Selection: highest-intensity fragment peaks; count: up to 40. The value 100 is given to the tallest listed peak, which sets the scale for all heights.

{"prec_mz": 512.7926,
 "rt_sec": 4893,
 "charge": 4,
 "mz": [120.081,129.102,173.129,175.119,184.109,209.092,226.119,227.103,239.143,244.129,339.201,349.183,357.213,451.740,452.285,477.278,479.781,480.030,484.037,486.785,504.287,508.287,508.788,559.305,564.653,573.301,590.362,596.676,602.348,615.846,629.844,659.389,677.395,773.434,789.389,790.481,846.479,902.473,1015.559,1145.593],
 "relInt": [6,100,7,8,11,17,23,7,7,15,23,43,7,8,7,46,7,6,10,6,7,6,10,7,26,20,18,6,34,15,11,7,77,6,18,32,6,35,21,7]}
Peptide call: DKIFRLENEIISLKSSR
Certainty: 0.99
Theoretical neutral mass: 2047.1426 Da
Mass error: -0.6 ppm
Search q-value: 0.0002
Protein match: Nucleoprotein TPR (LOC113495827, A0A7E5VQQ7)
Taxon: Trichoplusia ni
Residues the ladder does not order: R5-E9
Identified fragments: 175.119 [y1]; 349.183 [y3]; 477.278 [y4]; 239.143 [y4^2]; 590.362 [y5]; 677.395 [y6]; 339.201 [y6^2]; 790.481 [y7]; 452.285 [y8^2]; 846.479 [y14^2]; 564.653 [y14^3]; 602.348 [y15^3]; 484.037 [y16^4]; 244.129 [b2]; 357.213 [b3]; 504.287 [b4]; 1145.593 [b9]; 573.301 [b9^2]; 629.844 [b10^2]; 659.389 [y6-18]; 226.119 [b2-18]; 227.103 [b2-17]; 508.287 [precursor-18^4]; 120.081 [Imm-F]

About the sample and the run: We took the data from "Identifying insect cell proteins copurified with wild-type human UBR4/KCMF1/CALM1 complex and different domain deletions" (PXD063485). The sample derives from Trichoplusia ni. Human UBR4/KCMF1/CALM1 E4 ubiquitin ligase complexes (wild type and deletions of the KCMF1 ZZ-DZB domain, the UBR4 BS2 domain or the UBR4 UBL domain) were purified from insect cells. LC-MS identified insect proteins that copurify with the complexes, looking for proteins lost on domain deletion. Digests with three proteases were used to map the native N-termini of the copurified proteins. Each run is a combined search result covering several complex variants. Conditions of this sample: strain: High Five cells; material: purified recombinant human UBR4/KCMF1/CALM1 complex with copurified insect proteins; extract: HisTrap affinity and size-exclusion purification. Digestion: Asp-N. Fragmentation: HCD; instrument: Orbitrap Exploris 480.